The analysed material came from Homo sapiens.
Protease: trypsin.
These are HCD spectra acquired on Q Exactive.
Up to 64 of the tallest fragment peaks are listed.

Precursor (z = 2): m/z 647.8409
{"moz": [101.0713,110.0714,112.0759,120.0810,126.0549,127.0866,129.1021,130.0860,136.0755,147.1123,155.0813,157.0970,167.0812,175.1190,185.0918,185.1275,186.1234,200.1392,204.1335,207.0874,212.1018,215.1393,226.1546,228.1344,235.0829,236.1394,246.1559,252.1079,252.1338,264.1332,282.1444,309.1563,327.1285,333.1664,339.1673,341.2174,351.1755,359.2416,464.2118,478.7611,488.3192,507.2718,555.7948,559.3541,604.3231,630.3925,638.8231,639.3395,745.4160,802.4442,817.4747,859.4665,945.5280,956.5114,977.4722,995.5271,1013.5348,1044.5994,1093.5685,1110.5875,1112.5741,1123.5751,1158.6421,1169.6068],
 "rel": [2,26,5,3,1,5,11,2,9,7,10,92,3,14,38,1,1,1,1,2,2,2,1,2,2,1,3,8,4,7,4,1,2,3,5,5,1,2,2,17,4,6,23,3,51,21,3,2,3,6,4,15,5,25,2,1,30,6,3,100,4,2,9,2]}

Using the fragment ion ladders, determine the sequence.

The uncharged mass of the precursor at m/z 647.8409 (2+) is 1293.667 Da.

y series from the C-terminal end, starting value H2O + H+ (19.018):
y1 175.1190: +156.1012 = R
y2 246.1559: +71.0369 = A
y3 359.2416: +113.0857 = L/I
y5 559.3541: +200.1125 = maybe L/I + S, or T + V; order not shown
y6 630.3925: +71.0384 = A
y7 745.4160: +115.0235 = D
y8 802.4442: +57.0282 = G
y9 859.4665: +57.0223 = G
y10 956.5114: +97.0449 = P
y11 1013.5348: +57.0234 = G
y12 1110.5875: +97.0527 = P
Subtracting the last y ion from MH+: 184.09 = maybe P + S; order not shown

b ladder from the N-terminus, baseline proton = 1.007:
b2 185.0918: +184.0845 = maybe P + S; order not shown
b3 282.1444: +97.0526 = P
b4 339.1673: +57.0229 = G

Partial sequence: [184.0845]PGPGGDA[200.1125]LAR. I and L are not distinguished.

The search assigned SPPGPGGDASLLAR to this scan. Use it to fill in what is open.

SP accounts for the 184.0845 gap (calc. 184.085).
SL accounts for the 200.1125 gap (calc. 200.116).
Total: 1293.668 Da calculated, 1293.667 Da from the precursor.

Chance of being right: 99%
Assigned peaks:
ion	m/z
y1	175.1190
y2	246.1559
y3	359.2416
y5	559.3541
y6	630.3925
y7	745.4160
y8	802.4442
y9	859.4665
y10	956.5114
y10²⁺	478.7611
y11	1013.5348
y11²⁺	507.2718
y12	1110.5875
y12²⁺	555.7948
y13²⁺	604.3231
b2	185.0918
b3	282.1444
b4	339.1673
y11-H2O	995.5271
y12-NH3	1093.5685
b2-H2O	167.0812
b3-H2O	264.1332
a2	157.0970
internal PG-CO	127.0866
internal PG	155.0813
internal LA	185.1275
internal GPG	212.1018
internal PPG	252.1338
internal PGPG	309.1563
internal PGGD	327.1285